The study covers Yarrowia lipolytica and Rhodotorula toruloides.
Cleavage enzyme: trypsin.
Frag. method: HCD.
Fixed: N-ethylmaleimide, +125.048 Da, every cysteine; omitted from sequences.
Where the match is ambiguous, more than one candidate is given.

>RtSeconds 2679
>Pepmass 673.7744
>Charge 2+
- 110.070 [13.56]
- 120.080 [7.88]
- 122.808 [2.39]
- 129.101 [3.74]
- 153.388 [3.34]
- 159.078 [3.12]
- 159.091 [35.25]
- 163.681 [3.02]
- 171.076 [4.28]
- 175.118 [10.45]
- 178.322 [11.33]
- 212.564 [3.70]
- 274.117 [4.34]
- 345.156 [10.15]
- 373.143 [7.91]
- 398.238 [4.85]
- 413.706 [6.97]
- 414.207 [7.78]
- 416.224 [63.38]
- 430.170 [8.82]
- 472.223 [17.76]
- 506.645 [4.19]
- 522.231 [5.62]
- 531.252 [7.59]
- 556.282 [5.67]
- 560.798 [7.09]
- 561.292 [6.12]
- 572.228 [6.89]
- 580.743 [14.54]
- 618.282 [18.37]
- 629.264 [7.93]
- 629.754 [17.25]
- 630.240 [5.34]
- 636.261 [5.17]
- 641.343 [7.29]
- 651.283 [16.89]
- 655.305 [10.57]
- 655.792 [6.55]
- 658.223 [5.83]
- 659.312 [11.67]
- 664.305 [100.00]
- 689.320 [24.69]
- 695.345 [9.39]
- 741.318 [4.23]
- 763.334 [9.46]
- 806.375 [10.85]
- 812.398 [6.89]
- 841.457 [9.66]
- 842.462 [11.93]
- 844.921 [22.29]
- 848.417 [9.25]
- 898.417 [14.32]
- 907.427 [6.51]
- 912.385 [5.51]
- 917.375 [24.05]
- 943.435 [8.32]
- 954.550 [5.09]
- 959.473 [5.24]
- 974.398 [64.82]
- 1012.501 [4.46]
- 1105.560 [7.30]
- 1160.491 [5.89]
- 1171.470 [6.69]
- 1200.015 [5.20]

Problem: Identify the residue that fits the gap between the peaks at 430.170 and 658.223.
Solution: Gap: 228.053 | Match: cysteine (C) with N-ethylmaleimide | Residue mass: 228.057

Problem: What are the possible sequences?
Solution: ADWGCASDPSGR
Posterior probability: 99%
Also possible: none found

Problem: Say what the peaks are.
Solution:
159.078 a(2)
159.091 immonium W
175.118 y(1)
345.156 a(3)
416.224 y(4)
430.170 b(4)
531.252 y(5)
572.228 y(10)-17^2
580.743 y(10)^2
618.282 y(6)
658.223 b(5)
689.320 y(7)
917.375 y(8)
974.398 y(9)
1160.491 y(10)

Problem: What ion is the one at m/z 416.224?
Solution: The signal at m/z 416.224 corresponds to y(4), namely the last 4 residues (PSGR), charge 1+.

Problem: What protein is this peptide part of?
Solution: asparagine synthase (glutamine-hydrolyzing) (Rt10032_c08g3473, A0A511KHW6, Rhodotorula toruloides), residues 603 to 614; the same sequence is also encoded elsewhere (other genes: 3).

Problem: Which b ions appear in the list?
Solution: b4 and b5.